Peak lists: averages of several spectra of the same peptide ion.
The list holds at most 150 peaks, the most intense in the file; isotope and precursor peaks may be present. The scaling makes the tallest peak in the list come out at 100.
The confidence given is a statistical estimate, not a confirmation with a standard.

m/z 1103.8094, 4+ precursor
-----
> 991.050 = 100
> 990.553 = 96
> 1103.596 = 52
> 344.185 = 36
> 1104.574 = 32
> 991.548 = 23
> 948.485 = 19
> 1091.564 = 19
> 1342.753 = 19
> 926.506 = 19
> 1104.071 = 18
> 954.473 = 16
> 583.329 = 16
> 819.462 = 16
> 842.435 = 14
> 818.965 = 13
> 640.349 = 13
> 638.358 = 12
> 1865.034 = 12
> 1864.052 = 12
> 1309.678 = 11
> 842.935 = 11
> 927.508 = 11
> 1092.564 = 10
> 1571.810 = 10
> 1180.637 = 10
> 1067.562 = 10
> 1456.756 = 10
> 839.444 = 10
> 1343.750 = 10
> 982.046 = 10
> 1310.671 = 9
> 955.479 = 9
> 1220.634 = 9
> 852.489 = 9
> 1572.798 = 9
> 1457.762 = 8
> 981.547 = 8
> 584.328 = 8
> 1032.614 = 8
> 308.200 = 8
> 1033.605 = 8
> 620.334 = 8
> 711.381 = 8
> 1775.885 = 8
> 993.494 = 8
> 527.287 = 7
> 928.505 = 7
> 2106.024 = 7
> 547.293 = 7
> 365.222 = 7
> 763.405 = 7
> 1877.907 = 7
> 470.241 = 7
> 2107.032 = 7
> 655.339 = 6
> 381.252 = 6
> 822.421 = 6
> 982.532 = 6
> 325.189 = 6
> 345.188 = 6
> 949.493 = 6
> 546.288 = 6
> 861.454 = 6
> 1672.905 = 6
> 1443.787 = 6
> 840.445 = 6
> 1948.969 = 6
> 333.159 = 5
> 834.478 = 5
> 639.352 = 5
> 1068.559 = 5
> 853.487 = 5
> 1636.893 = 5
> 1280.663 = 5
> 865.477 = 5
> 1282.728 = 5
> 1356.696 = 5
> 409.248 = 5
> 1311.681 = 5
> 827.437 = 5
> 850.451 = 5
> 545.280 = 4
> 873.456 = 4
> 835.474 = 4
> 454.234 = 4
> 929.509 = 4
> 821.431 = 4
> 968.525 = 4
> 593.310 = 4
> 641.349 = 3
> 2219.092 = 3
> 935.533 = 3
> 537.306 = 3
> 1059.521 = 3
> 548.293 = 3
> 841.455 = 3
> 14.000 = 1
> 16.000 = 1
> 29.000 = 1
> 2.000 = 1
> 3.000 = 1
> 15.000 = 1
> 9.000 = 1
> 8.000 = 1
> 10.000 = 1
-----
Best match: AFSQIKDAMVFAFN(+0.98)LPAIVELGTATGFDFELIDQAGLGHEK (prob. 90%)
Formula: C203H307N47O61S | Calculated mass: 4411.2086 Da | Bond coverage: 17 of 40 | Species: Escherichia coli
Marked peaks: 470.241 y4, 583.329 y5, 640.349 y6, 711.381 y7, 839.444 y8, 954.473 y9, 1067.562 y10, 1180.637 y11, 1775.885 y16, 2106.024 y20, 2219.092 y21, 1280.663 y24++, 547.293 b5, 861.454 b8, 1091.564 b10, 546.288 b10++, 1309.678 b12, 655.339 b12++, 1456.756 b13, 821.431 y8-H2O, 822.421 y8-NH3, 1220.634 b11-H2O, 381.252 internal-PAIV, 548.293 b5 isotope, 584.328 y5 isotope, 641.349 y6 isotope, 840.445 y8 isotope, 841.455 y8 2nd isotope, 955.479 y9 isotope, 1068.559 y10 isotope, 1092.564 b10 isotope, 1310.671 b12 isotope, 1311.681 b12 2nd isotope, 1457.762 b13 isotope, 2107.032 y20 isotope

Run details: The sample analysed here came from Escherichia coli. Fragmented by HCD.